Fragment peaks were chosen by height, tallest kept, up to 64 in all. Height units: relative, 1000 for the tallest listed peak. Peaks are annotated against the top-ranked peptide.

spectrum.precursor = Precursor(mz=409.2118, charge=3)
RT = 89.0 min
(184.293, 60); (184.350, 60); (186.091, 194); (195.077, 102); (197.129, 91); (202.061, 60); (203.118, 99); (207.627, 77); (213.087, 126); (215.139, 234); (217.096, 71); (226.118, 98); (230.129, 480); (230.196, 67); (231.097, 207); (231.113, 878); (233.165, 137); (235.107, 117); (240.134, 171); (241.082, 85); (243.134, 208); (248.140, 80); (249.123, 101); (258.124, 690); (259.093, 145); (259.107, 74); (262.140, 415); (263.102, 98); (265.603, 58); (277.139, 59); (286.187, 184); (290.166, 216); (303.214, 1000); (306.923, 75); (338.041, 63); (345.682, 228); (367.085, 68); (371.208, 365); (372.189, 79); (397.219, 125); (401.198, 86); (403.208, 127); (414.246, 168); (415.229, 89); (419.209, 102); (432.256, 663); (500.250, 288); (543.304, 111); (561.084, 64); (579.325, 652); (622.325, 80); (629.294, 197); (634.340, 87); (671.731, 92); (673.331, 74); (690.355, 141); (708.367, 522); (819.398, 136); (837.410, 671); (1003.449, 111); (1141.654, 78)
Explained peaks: 207.627 is y3-H2O(2+), 215.139 is internal-IE-CO, 231.097 is internal-EE-CO, 241.082 is internal-EE-H2O, 243.134 is internal-IE, 248.140 is a2, 258.124 is b2-H2O, 259.093 is internal-EE, 259.107 is b2-NH3, 286.187 is y2-NH3, 290.166 is y4(2+), 303.214 is y2, 345.682 is y5-H2O(2+), 371.208 is b3-H2O, 372.189 is b3-NH3, 403.208 is precursor-H2O(3+), 414.246 is y3-H2O, 415.229 is y3-NH3, 419.209 is y6(2+), 432.256 is y3, 500.250 is b4-H2O, 579.325 is y4, 629.294 is b5-H2O, 690.355 is y5-H2O, 708.367 is y5, 819.398 is y6-H2O, 837.410 is y6
Best hit: QFIEEFEKR
How sure: 0.99
Competing matches: none
Elemental formula: C56H84N14O17; Precursor mass error: -0.3 ppm; Explained intensity: 62%; Bond coverage: 5 of 8; Measured neutral mass: 1224.614 Da; Order not shown by the fragments: Q1-I3, K8-R9

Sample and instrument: Taxon: Chlorobaculum tepidum TLS. Sample conditions: material: whole cell lysate; time: 40 hours post incubation. The proteins had been digested by trypsin. Fragmented by HCD.